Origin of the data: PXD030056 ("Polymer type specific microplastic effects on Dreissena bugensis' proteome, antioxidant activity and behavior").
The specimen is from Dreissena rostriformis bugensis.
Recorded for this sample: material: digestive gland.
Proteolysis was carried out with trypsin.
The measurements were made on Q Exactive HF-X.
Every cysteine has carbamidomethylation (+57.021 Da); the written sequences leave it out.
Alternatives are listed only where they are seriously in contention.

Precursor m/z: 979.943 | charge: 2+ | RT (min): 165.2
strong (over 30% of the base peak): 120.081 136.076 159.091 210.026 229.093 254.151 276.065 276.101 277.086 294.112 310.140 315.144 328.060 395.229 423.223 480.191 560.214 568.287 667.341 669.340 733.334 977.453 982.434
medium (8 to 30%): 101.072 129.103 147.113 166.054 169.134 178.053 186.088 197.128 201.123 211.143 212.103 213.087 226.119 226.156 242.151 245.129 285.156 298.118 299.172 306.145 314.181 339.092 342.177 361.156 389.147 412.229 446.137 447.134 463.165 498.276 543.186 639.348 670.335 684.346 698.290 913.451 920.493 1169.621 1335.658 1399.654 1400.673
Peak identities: {"733.33": "y(6)+", "423.22": "int(PPDI)", "276.07": "b(2)+", "310.14": "int(PPD)", "159.09": "W immonium", "667.34": "int(PPDIPF)", "669.34": "y(6)-CH4SO+", "277.09": "y(2)-NH3+", "254.15": "int(PGV)", "276.10": "y(2)-H2O+", "977.45": "y(8)+", "480.19": "y(3)+", "294.11": "y(2)+", "120.08": "F immonium", "982.43": "b(9)+", "560.21": "b(5)+", "568.29": "int(PGVWQ)", "389.15": "b(3)+", "285.16": "int(IGN)", "463.17": "y(3)-NH3+", "913.45": "y(8)-CH4SO+", "684.35": "int(PFPGVW)", "361.16": "a(3)+", "166.05": "y(1)+", "101.07": "Q immonium", "543.19": "b(5)-NH3+"}
Ranked matches:
1. CDIGNPPDIPFPGVWQM[+15.9949] [99%]
Modified residues: oxidation on M17
Calculated mass: 1957.8703 Da
Precursor neutral mass: 1957.871 Da
Residues the ladder does not order: C1-D2, G4-N5, P6-I9, P10-F11, P12-V14